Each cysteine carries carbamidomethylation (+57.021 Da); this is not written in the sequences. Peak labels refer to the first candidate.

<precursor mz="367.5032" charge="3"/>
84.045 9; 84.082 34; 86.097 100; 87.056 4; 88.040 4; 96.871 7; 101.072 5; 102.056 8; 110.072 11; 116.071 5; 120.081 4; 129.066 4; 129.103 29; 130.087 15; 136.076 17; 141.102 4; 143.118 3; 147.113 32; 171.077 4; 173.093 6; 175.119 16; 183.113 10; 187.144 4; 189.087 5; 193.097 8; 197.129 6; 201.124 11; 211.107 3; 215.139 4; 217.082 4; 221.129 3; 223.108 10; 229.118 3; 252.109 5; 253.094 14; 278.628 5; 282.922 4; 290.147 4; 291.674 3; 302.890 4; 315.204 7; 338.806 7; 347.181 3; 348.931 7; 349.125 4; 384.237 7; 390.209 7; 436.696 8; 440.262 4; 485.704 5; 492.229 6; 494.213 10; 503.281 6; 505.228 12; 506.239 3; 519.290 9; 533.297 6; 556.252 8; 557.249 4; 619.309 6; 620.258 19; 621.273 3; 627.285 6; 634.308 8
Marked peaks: 175.119: y1 +R, 290.147: y2 +D, 556.252: y4 +HE, 278.628: y4++, 627.285: y5 +A, 436.696: y8++ +GST, 494.213: y9++ +D, 229.118: b2 +ID, 485.704: y9-NH3++, 211.107: b2-H2O, 201.124: a2, 84.045: Imm-E-H2O, 86.097: Imm-L/I, 88.040: Imm-D, 102.056: Imm-E, 110.072: Imm-H
Best hit: IDGSTAHEDR (99%)
Formula: C43H69N15O19 | Error: -1.5 ppm | Matched intensity: 35% | Bonds covered: 6 of 9 | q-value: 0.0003 | Precursor neutral mass: 1099.488 Da | Order not fixed by the main ion series: G3-T5, H7-E8

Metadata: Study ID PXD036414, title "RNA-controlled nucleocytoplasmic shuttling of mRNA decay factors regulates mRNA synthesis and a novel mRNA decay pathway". The sample material stems from Saccharomyces cerevisiae. For digestion, trypsin was used. Mass spectrometer Q Exactive, fragmentation HCD.